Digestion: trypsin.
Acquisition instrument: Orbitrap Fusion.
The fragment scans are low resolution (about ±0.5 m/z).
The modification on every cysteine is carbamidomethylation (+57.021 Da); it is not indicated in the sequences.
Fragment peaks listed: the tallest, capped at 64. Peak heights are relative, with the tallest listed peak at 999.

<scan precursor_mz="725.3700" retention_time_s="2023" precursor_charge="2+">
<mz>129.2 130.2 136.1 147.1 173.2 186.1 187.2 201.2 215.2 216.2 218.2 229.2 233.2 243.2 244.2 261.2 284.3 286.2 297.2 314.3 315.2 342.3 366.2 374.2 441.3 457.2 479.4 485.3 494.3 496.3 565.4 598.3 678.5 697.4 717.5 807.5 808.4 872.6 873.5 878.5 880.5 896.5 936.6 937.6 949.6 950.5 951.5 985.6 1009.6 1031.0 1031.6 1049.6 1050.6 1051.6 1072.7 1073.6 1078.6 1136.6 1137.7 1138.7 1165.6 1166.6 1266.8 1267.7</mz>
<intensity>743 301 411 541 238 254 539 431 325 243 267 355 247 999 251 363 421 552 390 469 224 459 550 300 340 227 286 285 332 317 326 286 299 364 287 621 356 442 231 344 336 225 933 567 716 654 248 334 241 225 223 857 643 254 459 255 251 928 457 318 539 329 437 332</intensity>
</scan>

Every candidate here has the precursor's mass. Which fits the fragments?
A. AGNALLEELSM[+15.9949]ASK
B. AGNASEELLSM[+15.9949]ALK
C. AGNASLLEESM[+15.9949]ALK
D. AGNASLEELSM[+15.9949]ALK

Select D (AGNASLEELSM[+15.9949]ALK). Matching the b and y ions to the spectrum gives 5 for A, 8 for B, 8 for C and 10 for D.

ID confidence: 98%
Ion assignments: 147.1 = y1, 565.4 = y5, 678.5 = y6, 807.5 = y7, 936.6 = y8, 1049.6 = y9, 1136.6 = y10, 129.2 = b2, 243.2 = b3, 314.3 = b4, 1031.6 = y9-H2O, 297.2 = b4-NH3, 496.3 = b6-H2O, 215.2 = a3, 286.2 = a4, 808.4 = y7 isotope, 937.6 = y8 isotope, 1050.6 = y9 isotope, 1137.7 = y10 isotope